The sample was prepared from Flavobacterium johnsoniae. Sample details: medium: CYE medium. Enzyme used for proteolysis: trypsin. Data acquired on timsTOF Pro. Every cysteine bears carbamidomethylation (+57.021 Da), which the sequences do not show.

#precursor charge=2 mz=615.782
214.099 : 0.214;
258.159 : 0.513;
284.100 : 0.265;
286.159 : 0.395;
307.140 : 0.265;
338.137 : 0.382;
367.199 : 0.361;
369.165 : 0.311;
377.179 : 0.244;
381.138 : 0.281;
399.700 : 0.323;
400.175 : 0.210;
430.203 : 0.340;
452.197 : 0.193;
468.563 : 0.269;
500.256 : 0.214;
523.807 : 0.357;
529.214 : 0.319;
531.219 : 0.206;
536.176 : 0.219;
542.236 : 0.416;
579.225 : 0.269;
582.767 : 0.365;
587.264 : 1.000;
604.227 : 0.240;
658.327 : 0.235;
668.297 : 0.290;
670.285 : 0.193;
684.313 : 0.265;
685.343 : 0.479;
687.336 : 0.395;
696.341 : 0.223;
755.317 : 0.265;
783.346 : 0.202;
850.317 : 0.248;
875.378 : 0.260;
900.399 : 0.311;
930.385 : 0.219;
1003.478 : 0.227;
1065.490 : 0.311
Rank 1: VWWDVN(-nh3)APNF, probability 70%
Neutral mass: 1229.549 Da
What each peak is:
- b4, 587.264
- a2, 258.159
- b2, 286.159
- b9, 1065.490
- y3, 377.179
- b6, 783.346